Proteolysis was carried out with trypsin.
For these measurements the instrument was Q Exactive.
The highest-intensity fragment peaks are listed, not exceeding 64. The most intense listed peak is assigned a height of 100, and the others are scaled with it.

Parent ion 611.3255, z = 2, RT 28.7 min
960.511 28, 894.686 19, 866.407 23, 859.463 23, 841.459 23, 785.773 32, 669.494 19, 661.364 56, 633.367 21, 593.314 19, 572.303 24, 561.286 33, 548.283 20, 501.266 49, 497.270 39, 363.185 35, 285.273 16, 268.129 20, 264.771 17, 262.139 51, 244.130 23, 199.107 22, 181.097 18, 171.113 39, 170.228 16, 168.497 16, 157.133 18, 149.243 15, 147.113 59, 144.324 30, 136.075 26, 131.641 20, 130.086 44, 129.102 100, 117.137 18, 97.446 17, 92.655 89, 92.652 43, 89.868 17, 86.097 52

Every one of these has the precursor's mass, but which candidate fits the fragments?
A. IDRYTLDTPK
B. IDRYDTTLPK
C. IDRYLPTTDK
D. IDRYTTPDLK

Answer: C

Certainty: firm
Ion assignments: 86.097 imm(L/I), 129.102 y(1)-H2O, 130.086 y(1)-NH3, 136.075 imm(Y), 147.113 y(1), 171.113 int. PT-CO, 181.097 int. PT-H2O, 199.107 int. PT, 244.130 y(2)-H2O, 262.139 y(2), 363.185 y(3), 497.270 y(8)^2+, 548.283 b(4), 561.286 y(5), 633.367 a(5), 661.364 b(5), 841.459 b(7)-H2O, 859.463 b(7), 960.511 b(8)